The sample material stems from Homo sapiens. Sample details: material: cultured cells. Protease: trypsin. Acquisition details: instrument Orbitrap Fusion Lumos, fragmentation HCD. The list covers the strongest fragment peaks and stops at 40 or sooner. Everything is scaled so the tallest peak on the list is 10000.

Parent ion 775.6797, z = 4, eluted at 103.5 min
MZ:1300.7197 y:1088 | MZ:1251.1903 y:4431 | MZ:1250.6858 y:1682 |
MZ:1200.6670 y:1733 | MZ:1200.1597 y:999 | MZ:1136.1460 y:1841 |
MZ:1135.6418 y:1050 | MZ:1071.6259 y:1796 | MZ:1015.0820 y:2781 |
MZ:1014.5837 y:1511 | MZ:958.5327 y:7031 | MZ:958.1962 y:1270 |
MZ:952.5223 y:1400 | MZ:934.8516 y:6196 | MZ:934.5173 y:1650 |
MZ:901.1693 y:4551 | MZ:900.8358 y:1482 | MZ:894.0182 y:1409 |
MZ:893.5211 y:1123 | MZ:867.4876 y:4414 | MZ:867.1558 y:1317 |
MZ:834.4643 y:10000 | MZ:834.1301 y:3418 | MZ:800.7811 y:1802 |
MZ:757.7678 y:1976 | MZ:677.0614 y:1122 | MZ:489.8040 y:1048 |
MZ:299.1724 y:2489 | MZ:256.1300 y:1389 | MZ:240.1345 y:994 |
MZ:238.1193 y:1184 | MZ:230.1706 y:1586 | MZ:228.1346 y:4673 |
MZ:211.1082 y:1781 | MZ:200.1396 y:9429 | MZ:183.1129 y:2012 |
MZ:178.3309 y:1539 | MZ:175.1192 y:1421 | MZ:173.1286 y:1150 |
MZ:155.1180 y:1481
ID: NLATTVTEEILEK(tmt)SFSEFGK(tmt)LER
Est. probability: 0.99
Elemental formula: C133[13C]8H229N31[15N]2O44 | Theoretical neutral mass: 3098.6905 Da | Mass error: -0.3 ppm | Cleavages seen: 11 of 22 | Taxon: Homo sapiens | Measured neutral mass: 3098.690 Da | Residues whose order the peaks leave open: N1-L2, E9-I10, L11-E12, K13-E17, F18-E22
Matched peaks: [(834.4643, "y17³⁺+i"), (200.1396, "a2"), (228.1346, "b2"), (901.1693, "y19³⁺+i"), (1251.1903, "y17²⁺+i"), (834.1301, "y17³⁺"), (1015.0820, "y13²⁺+i"), (299.1724, "b3"), (1136.1460, "y15²⁺+i"), (211.1082, "b2-NH3"), (1200.6670, "y16²⁺+i"), (1250.6858, "y17²⁺"), (934.5173, "y20³⁺"), (230.1706, "tag ion"), (1014.5837, "y13²⁺"), (900.8358, "y19³⁺"), (175.1192, "y1"), (894.0182, "y11²⁺+i"), (867.1558, "y18³⁺"), (958.1962, "y21³⁺"), (893.5211, "y11²⁺"), (1135.6418, "y15²⁺"), (489.8040, "y6²⁺"), (1200.1597, "y16²⁺")]